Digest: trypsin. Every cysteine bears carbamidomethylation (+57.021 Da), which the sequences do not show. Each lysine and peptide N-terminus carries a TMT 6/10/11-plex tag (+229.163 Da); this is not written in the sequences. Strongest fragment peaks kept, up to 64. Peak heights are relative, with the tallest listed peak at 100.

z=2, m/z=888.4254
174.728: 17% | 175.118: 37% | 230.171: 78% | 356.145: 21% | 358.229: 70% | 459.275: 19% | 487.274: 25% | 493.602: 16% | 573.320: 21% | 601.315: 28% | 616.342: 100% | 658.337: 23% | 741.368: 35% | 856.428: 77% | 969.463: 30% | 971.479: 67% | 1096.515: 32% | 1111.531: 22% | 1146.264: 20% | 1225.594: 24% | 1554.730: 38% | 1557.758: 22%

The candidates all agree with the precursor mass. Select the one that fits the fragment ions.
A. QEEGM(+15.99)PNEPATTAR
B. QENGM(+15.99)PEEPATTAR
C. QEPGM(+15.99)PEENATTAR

Candidate B: QENGM(+15.99)PEEPATTAR. b and y ions matched to peaks: 4 for A, 7 for B and 3 for C.

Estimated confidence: 99%
Peak annotations:
y6: 616.342
tag ion: 230.171
prec-CH4SO++: 856.428
b1: 358.229
y9: 971.479
y1: 175.118
b5-CH4SO: 741.368
b8-CH4SO: 1096.515
b3: 601.315
b2: 487.274
b4: 658.337
a3: 573.320
internal PEE: 356.145
a2: 459.275